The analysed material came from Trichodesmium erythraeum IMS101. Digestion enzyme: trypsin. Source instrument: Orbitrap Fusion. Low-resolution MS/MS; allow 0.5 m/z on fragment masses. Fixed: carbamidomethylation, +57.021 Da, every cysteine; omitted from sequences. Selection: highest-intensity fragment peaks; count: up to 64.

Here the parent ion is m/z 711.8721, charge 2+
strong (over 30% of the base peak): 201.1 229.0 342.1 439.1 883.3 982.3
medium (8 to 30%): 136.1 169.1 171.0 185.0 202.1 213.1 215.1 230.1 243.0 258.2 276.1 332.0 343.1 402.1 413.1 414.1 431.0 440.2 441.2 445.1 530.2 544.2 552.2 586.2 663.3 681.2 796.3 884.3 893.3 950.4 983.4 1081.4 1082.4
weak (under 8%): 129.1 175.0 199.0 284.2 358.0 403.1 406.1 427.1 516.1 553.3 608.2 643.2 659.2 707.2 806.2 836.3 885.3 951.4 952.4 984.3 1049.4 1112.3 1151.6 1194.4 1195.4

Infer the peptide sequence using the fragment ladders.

Converting the precursor at m/z 711.8721 (2+) to neutral mass gives 1421.730 Da.

Starting from water plus a proton (19.018), the y series reads from the C-terminus:
y2 276.1: +257.1 = a gap (could be A + W, or C(+57.02) + P, or E + K/Q, or R + T, in either order)
y3 439.1: +163.0 = Y
y4 552.2: +113.1 = L/I
y5 681.2: +129.0 = E
y6 796.3: +115.1 = D
y7 883.3: +87.0 = S
y8 982.3: +99.0 = V
y9 1081.4: +99.1 = V
y10 1194.4: +113.0 = L/I
End of the y ladder to MH+: 228.3 = a gap (could be D + L/I, or E + V, or M + P, or N + N, in either order)

Reading the b ions from the N-terminus, with a proton (1.007) as the start:
b2 229.0: +228.0 = a gap (could be D + L/I, or E + V, or M + P, or N + N, in either order)
b3 342.1: +113.1 = L/I
b4 441.2: +99.1 = V

The steps fix {228.0}LVVSDELY{257.1}, where a mass stands for residues that they leave open. Read L as L or I.

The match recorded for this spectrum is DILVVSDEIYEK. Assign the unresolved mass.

DI accounts for the 228.0 gap (calc. 228.111).
EK accounts for the 257.1 gap (calc. 257.138).
Peptide mass: 1421.729 Da (calculated).

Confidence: very strong, 99%
Fragment assignments:
- 129.1: y1-H2O
- 136.1: imm. Y
- 201.1: a2
- 229.0: b2
- 276.1: y2
- 342.1: b3
- 413.1: a4
- 439.1: y3
- 440.2: y3 iso1
- 441.2: b4
- 552.2: y4
- 553.3: y4 iso1
- 663.3: y5-H2O
- 681.2: y5
- 796.3: y6
- 883.3: y7
- 884.3: y7 iso1
- 982.3: y8
- 983.4: y8 iso1
- 1081.4: y9
- 1194.4: y10
- 1195.4: y10 iso1